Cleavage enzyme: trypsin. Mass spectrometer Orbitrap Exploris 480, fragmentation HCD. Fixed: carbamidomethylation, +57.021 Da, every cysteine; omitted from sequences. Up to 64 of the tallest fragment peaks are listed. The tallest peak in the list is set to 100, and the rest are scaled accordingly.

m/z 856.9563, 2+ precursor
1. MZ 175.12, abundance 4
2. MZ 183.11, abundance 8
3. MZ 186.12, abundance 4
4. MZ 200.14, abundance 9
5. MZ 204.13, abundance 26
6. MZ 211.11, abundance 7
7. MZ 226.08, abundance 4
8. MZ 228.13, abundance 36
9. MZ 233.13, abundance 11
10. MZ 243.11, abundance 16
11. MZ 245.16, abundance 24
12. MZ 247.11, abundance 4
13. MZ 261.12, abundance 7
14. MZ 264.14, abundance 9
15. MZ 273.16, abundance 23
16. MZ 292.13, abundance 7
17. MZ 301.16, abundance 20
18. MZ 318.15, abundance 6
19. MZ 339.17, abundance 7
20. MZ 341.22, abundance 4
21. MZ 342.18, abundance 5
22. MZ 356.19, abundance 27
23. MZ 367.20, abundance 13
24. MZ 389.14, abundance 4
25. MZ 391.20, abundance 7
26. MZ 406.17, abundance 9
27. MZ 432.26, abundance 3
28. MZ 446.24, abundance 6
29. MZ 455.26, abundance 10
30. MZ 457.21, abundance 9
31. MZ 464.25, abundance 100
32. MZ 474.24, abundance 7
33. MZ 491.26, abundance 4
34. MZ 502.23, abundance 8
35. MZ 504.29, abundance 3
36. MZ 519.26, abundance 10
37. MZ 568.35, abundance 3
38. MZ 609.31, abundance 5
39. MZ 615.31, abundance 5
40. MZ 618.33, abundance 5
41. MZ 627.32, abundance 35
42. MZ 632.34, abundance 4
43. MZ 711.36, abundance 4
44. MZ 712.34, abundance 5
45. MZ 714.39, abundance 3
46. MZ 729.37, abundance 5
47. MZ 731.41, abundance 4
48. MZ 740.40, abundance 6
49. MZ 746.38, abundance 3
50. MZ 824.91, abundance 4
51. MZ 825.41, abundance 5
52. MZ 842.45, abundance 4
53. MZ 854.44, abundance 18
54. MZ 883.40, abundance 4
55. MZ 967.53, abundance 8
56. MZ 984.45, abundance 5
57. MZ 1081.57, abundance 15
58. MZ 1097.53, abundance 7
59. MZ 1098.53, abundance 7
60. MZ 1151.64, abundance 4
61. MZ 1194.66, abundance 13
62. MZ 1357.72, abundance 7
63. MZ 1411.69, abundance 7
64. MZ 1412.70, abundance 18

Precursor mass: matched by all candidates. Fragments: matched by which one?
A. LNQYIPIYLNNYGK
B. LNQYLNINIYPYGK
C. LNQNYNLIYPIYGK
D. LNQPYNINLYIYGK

Select B (LNQYLNINIYPYGK). b and y ions that find a matching peak: 9 for A, 15 for B, 6 for C and 5 for D.

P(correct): 99%
Peak identities:
464.25	y(4)
228.13	b(2)
627.32	y(5)
356.19	b(3)
204.13	y(2)
854.44	y(7)
243.11	internal NQ
1081.57	y(9)
1194.66	y(10)
367.20	y(3)
233.13	internal YP-CO
519.26	b(4)
455.26	internal LNIN
264.14	internal QY-CO
406.17	internal NQY
200.14	a(2)
502.23	b(4)-NH3
967.53	y(8)
261.12	internal YP
211.11	b(2)-NH3
1357.72	y(11)
339.17	b(3)-NH3
391.20	internal YLN
292.13	internal QY
446.24	y(4)-H2O
318.15	internal PYG
740.40	y(6)
342.18	internal NIN
615.31	b(5)-NH3
341.22	internal LNI
842.45	b(7)-NH3
632.34	b(5)
491.26	a(4)
186.12	y(2)-H2O
746.38	b(6)